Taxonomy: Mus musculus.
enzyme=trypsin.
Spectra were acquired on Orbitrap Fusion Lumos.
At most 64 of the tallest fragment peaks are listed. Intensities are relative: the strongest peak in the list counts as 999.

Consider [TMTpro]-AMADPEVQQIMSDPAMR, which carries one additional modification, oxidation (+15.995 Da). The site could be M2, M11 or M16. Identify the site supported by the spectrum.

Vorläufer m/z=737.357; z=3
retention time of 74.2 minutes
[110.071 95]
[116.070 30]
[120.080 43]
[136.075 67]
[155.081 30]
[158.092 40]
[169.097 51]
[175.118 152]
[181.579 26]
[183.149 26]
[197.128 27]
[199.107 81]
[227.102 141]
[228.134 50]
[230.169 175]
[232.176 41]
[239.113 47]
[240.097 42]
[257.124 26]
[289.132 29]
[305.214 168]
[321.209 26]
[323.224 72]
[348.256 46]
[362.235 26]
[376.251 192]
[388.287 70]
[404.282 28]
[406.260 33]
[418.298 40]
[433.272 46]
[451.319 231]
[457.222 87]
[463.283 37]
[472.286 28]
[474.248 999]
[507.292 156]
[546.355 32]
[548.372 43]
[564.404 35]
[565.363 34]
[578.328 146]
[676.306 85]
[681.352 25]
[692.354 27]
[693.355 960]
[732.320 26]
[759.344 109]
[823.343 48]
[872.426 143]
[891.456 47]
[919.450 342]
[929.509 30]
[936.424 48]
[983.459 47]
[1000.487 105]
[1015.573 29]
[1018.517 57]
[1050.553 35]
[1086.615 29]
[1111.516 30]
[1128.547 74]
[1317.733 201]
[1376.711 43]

The site of modification is M11; the peptide is [TMTpro]-AMADPEVQQIM[Oxidation]SDPAMR. It is M11, and not M16, that fits y4 at 474.248 and y6 at 676.306. For b2 at 507.292, b4 at 693.355 and b6 at 919.450, M11 gives a match and placement on M2 gives none.

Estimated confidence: very high
Interpreted peaks:
y1-NH3: 158.09
int PA: 169.10
y1: 175.12
int PE-CO: 199.11
int PE: 227.10
int VQ: 228.13
int QQ: 257.12
y2-NH3: 289.13
cleaved tag: 305.21
a1: 348.26
b1: 376.25
y4-NH3: 457.22
y4: 474.25
b2: 507.29
b3: 578.33
y6: 676.31
b4: 693.36
y7-CH4SO: 759.34
y7: 823.34
y8-CH4SO: 872.43
a6: 891.46
b6: 919.45
y8: 936.42
y9-CH4SO: 1000.49
b7: 1018.52
y10-CH4SO: 1128.55